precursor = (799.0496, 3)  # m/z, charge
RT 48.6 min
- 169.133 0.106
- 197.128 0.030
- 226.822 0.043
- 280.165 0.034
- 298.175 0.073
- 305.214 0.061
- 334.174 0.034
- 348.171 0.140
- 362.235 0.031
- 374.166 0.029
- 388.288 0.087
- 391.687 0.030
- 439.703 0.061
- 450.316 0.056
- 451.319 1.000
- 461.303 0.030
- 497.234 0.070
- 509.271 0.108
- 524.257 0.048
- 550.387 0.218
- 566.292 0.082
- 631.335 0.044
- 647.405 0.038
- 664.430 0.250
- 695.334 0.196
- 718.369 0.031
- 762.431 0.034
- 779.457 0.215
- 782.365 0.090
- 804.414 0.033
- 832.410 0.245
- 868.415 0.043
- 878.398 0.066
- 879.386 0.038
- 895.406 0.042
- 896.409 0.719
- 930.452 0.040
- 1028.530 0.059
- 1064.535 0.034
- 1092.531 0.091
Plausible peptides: {"(+304.21)-GM(+15.99)GESNPVTGNTC(+47.98)DNVK(+304.21)": "good"}
Mods: a TMTpro tag on the N-terminus, oxidation on M2, trioxidation on C13 and a TMTpro tag on K17
Molecular formula: C83[13C]14H161N23[15N]4O38S2
Precursor mass error: -0.8 ppm
Share of listed intensity explained: 86%
Backbone bonds with an ion: 12 of 16
Ions assigned:
m/z 169.133: int(PV-CO)
m/z 197.128: int(PV)
m/z 280.165: int(PVT-H2O)
m/z 298.175: int(PVT)
m/z 305.214: intact tag
m/z 362.235: b1
m/z 374.166: int(TGNT)
m/z 451.319: y1
m/z 509.271: b2
m/z 550.387: y2
m/z 566.292: b3
m/z 631.335: b4-CH4SO
m/z 647.405: y3-NH3
m/z 664.430: y3
m/z 695.334: b4
m/z 718.369: b5-CH4SO
m/z 762.431: y4-NH3
m/z 779.457: y4
m/z 782.365: b5
m/z 832.410: b6-CH4SO
m/z 868.415: a6
m/z 878.398: b6-H2O
m/z 879.386: b6-NH3
m/z 896.409: b6
m/z 930.452: y5
m/z 1028.530: b8-CH4SO
m/z 1064.535: a8
m/z 1092.531: b8

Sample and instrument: The peptides come from proteins digested with trypsin. Recorded on Orbitrap Fusion Lumos.